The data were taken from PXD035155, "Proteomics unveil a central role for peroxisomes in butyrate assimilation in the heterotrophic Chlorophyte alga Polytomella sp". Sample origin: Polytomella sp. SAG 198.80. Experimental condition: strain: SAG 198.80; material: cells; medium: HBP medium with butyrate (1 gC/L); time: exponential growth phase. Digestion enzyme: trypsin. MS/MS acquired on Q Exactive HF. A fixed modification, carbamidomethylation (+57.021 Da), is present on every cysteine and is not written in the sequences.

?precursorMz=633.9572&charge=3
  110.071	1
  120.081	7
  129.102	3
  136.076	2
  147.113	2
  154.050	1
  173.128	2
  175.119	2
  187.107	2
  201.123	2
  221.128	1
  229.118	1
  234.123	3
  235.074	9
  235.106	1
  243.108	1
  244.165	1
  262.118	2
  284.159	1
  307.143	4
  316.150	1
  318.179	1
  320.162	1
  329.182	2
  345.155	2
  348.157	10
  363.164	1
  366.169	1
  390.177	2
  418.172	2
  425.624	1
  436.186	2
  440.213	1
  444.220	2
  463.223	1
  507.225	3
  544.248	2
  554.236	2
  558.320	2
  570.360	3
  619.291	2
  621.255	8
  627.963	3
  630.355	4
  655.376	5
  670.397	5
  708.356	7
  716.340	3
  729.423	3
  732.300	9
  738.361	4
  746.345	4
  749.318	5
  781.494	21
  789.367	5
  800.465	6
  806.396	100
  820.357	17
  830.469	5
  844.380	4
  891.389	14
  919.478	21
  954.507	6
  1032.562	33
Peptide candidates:
* NFTVDLDGFAAQNAECK, 0.99
Mods: only the fixed ones; Matched intensity: 24%; Backbone bonds with an ion: 10 of 16; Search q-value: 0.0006; From protein: Lysine--tRNA ligase (PPAR00522_LOCUS17326, A0A7S0YMZ5); Residues: 220-236; Precursor neutral mass: 1898.850 Da
Fragment assignments: immonium F at 120.08, y1-H2O at 129.10, y1 at 147.11, a2 at 234.12, b2 at 262.12, y2 at 307.14, internal-TVD at 316.15, b3-H2O at 345.16, b3 at 363.16, y3-H2O at 418.17, y3 at 436.19, b4-H2O at 444.22, y4 at 507.23, y5 at 621.26, p-H2O^3+ at 627.96, y6-NH3 at 732.30, y6 at 749.32, y7 at 820.36, b8-H2O at 844.38, y8 at 891.39
Apparently also in the isolation window: SM(ox)LLPNCLFR, 2+, precursor 633.82. Ions: y1 at 175.12, b2 at 235.07, b3 at 348.16, y6 at 806.40, y7 at 919.48, y8 at 1032.56